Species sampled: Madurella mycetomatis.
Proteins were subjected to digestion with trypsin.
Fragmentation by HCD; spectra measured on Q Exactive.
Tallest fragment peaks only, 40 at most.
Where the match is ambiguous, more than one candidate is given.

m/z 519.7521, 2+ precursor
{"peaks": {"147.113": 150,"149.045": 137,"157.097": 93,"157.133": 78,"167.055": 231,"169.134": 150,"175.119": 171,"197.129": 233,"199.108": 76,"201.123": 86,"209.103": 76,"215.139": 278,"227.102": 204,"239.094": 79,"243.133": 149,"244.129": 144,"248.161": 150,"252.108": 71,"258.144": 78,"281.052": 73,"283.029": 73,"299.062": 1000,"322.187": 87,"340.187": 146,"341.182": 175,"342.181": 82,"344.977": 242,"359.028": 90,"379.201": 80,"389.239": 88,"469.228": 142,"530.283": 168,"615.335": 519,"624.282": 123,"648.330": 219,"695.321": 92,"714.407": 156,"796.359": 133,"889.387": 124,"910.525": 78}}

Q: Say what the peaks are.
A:
* 215.139 = a2+
* 147.113 = y1+
* 248.161 = y2+
* 243.133 = b2+
* 796.359 = y8+
* 624.282 = y6+
* 695.321 = y7+
* 379.201 = y3+

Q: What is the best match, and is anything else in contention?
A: IETAGGMMTK (confident, 99%)